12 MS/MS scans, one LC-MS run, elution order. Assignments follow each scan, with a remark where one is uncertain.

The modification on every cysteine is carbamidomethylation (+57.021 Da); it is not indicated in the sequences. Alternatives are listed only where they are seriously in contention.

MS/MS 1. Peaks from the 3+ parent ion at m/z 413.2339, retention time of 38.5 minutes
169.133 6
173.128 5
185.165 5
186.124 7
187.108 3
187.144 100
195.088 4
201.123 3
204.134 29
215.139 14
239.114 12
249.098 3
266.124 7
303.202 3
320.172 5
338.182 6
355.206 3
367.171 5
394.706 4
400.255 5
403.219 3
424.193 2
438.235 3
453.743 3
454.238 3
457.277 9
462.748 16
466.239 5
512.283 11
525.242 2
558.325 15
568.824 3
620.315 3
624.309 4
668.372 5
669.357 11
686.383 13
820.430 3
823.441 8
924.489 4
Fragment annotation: y2 +GK at 204.134, y3 +V at 303.202, y4 +P at 400.255, y5 +G at 457.277, y6 +T at 558.325, y7 +Q at 686.383, y8 +H at 823.441, y9 +T at 924.489, y9++ at 462.748, y10++ +V at 512.283, y11++ +L at 568.824, b2 +TL at 215.139, y2-H2O at 186.124, y2-NH3 at 187.108, y7-H2O at 668.372, y7-NH3 at 669.357, y8-H2O++ at 403.219, y9-H2O++ at 453.743, y9-NH3++ at 454.238, b8-H2O at 820.430, a2 at 187.144, internal VT-CO at 173.128, internal VT at 201.123, internal TH at 239.114, internal HQ at 266.124, internal VTH-H2O at 320.172, internal VTH at 338.182, internal THQ at 367.171, internal HQTG at 424.193, internal VTHQ at 466.239
Assignment: TLVTHQTGPVGK, confident, 99%

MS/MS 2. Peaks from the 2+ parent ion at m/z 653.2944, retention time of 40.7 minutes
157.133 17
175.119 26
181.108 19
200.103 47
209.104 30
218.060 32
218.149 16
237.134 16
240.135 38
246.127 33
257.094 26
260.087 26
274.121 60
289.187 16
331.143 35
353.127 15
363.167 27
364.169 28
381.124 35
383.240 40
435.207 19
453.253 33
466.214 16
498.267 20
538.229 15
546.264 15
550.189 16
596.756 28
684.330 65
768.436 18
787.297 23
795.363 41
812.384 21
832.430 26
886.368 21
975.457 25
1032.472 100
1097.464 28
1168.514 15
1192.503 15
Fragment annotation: y3 +HVK at 383.240, y4 +D at 498.267, y6 +GE at 684.330, y7 +Q at 812.384, y8 +Y at 975.457, y9 +G at 1032.472, y10 +C at 1192.503, y10++ at 596.756, b2 +LC at 274.121, b3 +G at 331.143, y7-NH3 at 795.363, a2 at 246.127, internal CG at 218.060, internal HV at 237.134, internal CGY at 381.124
Assignment: LCGYQGEDHVK, fairly confident, 90%

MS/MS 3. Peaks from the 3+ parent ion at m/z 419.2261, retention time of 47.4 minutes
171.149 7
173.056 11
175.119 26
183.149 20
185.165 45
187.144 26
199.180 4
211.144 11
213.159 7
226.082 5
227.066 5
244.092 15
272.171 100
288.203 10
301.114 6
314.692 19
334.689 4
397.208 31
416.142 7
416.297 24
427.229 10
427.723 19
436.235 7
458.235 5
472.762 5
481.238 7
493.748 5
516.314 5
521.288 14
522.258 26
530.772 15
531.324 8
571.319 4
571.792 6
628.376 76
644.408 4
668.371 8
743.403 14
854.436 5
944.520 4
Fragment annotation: y1 +R at 175.119, y2 +L at 288.203, y3 +K at 416.297, y4 +D at 531.324, y5 +P at 628.376, y5++ at 314.692, y6 +D at 743.403, y7++ +Q at 436.235, y8++ +D at 493.748, y9++ +G at 522.258, y10++ +V at 571.792, b2 +LV at 213.159, y7-NH3 at 854.436, y7-H2O++ at 427.229, y7-NH3++ at 427.723, a2 at 185.165, internal GD at 173.056, internal DQ at 244.092, internal GDQ at 301.114, internal GDQD at 416.142
Assignment: LVGDQDPDKLR, confident, 99%

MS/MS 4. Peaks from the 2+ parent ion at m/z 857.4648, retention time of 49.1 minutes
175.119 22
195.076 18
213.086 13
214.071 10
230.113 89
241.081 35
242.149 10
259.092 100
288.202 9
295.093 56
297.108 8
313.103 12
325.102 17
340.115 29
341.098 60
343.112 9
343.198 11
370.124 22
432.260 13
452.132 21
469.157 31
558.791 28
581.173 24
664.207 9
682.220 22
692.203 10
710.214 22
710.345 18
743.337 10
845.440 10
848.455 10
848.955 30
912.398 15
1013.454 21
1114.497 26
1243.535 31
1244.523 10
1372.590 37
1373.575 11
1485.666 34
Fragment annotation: y1 +R at 175.119, y8 at 845.440, y10++ +RD at 558.791, b3 +IGA at 242.149, p-H2O++ at 848.455, p-NH3++ at 848.955
Assignment: IGAIKDRDEVVGNATR, fairly confident, 90%
Looks chimeric with: TQIEETTSDYDREK, charge 2, m/z 857.89; its peaks: b2 at 230.113, b3 at 343.198, y3 at 432.260, y5 at 710.345, y8 at 1013.454, y9 at 1114.497, y11 at 1372.590, y12 at 1485.666

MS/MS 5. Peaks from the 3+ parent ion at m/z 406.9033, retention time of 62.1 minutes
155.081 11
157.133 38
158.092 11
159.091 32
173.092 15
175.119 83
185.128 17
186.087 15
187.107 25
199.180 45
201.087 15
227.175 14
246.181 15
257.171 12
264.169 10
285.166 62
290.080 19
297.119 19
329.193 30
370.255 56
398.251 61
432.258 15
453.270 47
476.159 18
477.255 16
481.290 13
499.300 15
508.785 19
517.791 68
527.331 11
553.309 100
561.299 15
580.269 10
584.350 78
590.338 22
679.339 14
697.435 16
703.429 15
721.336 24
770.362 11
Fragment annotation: y1 +R at 175.119, y9++ at 517.791, y10++ +A at 553.309, b2 +LA at 185.128, y1-NH3 at 158.092, y9-H2O++ at 508.785, a2 at 157.133
Assignment: LARAYAVDLAR, fairly confident, 90%
Looks chimeric with: RAGLTCEWVK, charge 3, m/z 407.21; its peaks: y2 at 246.181, b3 at 285.166, b4 at 398.251, y3 at 432.258, b5 at 499.300, y4 at 561.299, y5 at 721.336

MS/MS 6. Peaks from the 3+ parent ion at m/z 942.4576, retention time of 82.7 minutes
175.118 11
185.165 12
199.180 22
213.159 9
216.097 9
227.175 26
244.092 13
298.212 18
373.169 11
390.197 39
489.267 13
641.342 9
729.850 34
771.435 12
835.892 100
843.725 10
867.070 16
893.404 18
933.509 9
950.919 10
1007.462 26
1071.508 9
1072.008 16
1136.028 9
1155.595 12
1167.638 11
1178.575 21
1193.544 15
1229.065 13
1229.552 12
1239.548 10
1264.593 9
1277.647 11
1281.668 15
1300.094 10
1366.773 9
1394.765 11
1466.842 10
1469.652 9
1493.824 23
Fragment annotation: y1 +R at 175.118, y12++ at 729.850, y14++ +PD at 835.892, y15++ +D at 893.404, y16++ +D at 950.919, y17++ +L at 1007.462, y18++ +K at 1071.508, y19++ +E at 1136.028, y20++ +D at 1193.544, y21++ +A at 1229.065, y23++ +AA at 1300.094, y23+++ at 867.070, b2 +LL at 227.175, b3 +A at 298.212, b11 at 1155.595, a2 at 199.180, internal SQ at 216.097, internal DEK at 373.169, y18++ isotope at 1072.008
Assignment: LLAAADEKLDDPDLSSTRETYSQMR, confident, 99%
Looks chimeric with: LVSSEVRPAVENLVNEK, charge 2, m/z 942.02; its peaks: b2 at 213.159, y3 at 390.197, y4 at 489.267, b7 at 771.435, b11 at 1167.638, b12 at 1281.668, b13 at 1394.765, b14 at 1493.824

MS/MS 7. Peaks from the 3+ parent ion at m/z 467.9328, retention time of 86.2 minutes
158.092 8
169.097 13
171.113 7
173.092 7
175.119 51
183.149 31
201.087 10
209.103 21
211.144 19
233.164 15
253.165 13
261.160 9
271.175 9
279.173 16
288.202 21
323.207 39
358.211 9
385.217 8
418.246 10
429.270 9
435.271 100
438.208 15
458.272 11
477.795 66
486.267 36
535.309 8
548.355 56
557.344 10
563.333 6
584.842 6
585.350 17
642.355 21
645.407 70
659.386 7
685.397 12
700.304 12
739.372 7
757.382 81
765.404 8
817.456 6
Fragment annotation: y1 +R at 175.119, y2 +I at 288.202, y3 +F at 435.271, y4 +L at 548.355, y5 +P at 645.407, y5++ at 323.207, y7 +GD at 817.456, b3 +LRD at 385.217, b4 +T at 486.267, b6 +VG at 642.355, b7 +D at 757.382, y1-NH3 at 158.092, y2-NH3 at 271.175, y3-NH3 at 418.246, b2-NH3 at 253.165, b7-H2O at 739.372, a4 at 458.272, internal PL-CO at 183.149, internal PL at 211.144, internal LF-CO at 233.164, internal LF at 261.160, internal PLF at 358.211
Assignment: LRDTVGDPLFIR, confident, 99%

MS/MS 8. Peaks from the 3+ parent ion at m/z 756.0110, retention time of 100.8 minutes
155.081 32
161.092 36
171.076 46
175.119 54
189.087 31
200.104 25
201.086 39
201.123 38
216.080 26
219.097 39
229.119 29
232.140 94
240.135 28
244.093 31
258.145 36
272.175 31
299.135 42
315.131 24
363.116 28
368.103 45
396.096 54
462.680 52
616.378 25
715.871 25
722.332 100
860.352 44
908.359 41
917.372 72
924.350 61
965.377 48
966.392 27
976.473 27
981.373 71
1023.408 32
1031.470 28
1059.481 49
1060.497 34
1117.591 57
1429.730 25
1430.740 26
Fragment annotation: y1 +R at 175.119, y2 +G at 232.140, y8 at 924.350, y8++ at 462.680, y9 +G at 981.373, b11 at 1059.481, y8-CH4SO at 860.352, y9-CH4SO at 917.372, internal AGA at 200.104, internal GAD at 244.093, internal AGAD at 315.131
Assignment: MTLAQAEAGADIIGPSDM[+15.9949]MDGR, doubtful, 30%; MTLAQAEAGADIIGPSDMM[+15.9949]DGR, doubtful, 25%
Same sequence; the site is what is uncertain.

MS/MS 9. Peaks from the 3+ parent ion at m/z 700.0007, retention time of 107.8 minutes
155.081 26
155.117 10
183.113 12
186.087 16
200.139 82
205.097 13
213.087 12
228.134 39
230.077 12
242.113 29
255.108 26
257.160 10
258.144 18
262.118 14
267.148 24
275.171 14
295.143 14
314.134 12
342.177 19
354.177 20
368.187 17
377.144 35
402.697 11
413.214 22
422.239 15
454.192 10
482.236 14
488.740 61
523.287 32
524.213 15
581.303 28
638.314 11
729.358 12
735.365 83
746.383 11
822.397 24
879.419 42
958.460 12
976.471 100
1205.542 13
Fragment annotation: y2 +QK at 275.171, y3 +F at 422.239, y4 +T at 523.287, y5 +D at 638.314, y6 +P at 735.365, y6++ at 368.187, y7 +S at 822.397, y8 +G at 879.419, y9 +P at 976.471, y9++ at 488.740, y12 +GGD at 1205.542, b2 +NI at 228.134, b3 +N at 342.177, b4 +A at 413.214, b7 +SVF at 746.383, y2-H2O at 257.160, y2-NH3 at 258.144, y7-H2O++ at 402.697, y9-H2O at 958.460, b5-H2O at 482.236, b6-H2O at 581.303, b7-NH3 at 729.358, a2 at 200.139, internal PG at 155.081, internal NA at 186.087, internal FG at 205.097, internal DP at 213.087, internal GGD at 230.077, internal PGS at 242.113, internal FGG at 262.118, internal FF-CO at 267.148, internal FF at 295.143, internal PDT at 314.134, internal FGGD at 377.144, internal PGSPD at 454.192
Assignment: NINASVFFGGDPGSPDTFQK, confident, 99%

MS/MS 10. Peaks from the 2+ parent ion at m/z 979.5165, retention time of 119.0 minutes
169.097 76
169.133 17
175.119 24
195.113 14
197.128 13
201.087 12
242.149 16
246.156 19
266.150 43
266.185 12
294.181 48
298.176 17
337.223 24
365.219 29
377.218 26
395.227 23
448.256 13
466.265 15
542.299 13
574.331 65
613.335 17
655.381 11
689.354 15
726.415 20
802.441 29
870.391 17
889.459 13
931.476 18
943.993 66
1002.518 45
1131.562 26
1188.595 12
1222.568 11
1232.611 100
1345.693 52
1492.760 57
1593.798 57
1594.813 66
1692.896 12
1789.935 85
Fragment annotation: y1 +R at 175.119, y5 at 574.331, y6 +D at 689.354, y7 +L at 802.441, y8 +E at 931.476, y9 +A at 1002.518, y10 +E at 1131.562, y11 +T at 1232.611, y12 +L at 1345.693, y13 +F at 1492.760, y14 +T at 1593.798, y15 +V at 1692.896, y16 +P at 1789.935, y17++ +P at 943.993, b2 +AP at 169.097, b3 +P at 266.150, b4 +V at 365.219, b5 +T at 466.265, b6 +F at 613.335, b7 +L at 726.415, b5-H2O at 448.256, a4 at 337.223, internal PV-CO at 169.133, internal PP at 195.113, internal PV at 197.128, internal EA at 201.087, internal PPV at 294.181, internal PVT at 298.176, internal PPVT at 395.227, internal PPVTF at 542.299, internal PPVTFL at 655.381, y14 isotope at 1594.813
Assignment: APPVTFLTEAELDNAITR, confident, 99%

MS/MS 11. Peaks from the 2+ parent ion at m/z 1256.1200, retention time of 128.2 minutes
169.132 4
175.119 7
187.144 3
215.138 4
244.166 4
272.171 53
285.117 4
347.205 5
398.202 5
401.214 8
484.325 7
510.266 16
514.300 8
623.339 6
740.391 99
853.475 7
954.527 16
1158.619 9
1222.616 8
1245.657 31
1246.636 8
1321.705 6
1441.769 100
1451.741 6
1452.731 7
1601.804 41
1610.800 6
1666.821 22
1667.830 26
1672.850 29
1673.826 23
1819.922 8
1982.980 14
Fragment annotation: y1 +R at 175.119, y2 +P at 272.171, y3 +E at 401.214, y4 +I at 514.300, y6 +PE at 740.391, y7 +I at 853.475, y8 +T at 954.527, y10 +GF at 1158.619, y11 +S at 1245.657, y11++ at 623.339, y13 +PV at 1441.769, y14 +C at 1601.804, y15 +A at 1672.850, y16 +F at 1819.922, b2 +IT at 215.138, a2 at 187.144
Assignment: ITFSENFACPVSGFTIPEIEPR, confident, 99%

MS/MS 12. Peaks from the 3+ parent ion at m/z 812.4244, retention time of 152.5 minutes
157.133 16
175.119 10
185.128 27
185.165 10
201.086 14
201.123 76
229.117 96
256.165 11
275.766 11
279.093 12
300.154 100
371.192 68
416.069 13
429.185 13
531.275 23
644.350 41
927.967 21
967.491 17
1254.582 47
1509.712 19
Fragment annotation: y1 +R at 175.119, y5 at 531.275, y6 +L at 644.350, y9 +HAD at 967.491, y12 +AES at 1254.582, b2 +DL at 229.117, b3 +A at 300.154, b4 +A at 371.192, a2 at 201.123, internal LA-CO at 157.133, internal LA at 185.128, internal AE at 201.086, internal LAA at 256.165
Assignment: DLAAVLETLAALAESHADLPMAGR, fairly confident, 90%

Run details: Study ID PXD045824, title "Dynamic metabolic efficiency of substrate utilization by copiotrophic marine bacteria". Organisms in this study: Alteromonas macleodii and Ruegeria pomeroyi DSS-3. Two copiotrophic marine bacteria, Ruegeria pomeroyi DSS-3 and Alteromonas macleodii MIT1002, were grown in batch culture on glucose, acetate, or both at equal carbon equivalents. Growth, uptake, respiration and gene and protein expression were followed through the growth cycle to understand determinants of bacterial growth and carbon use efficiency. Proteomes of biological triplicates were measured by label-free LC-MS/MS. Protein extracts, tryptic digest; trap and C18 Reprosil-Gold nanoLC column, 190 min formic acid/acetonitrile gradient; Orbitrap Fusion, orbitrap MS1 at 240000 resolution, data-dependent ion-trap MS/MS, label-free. The sample: strain: DSS-3; material: cells; medium: acetate. The peptides come from proteins digested with trypsin. The instrument used was Orbitrap Fusion.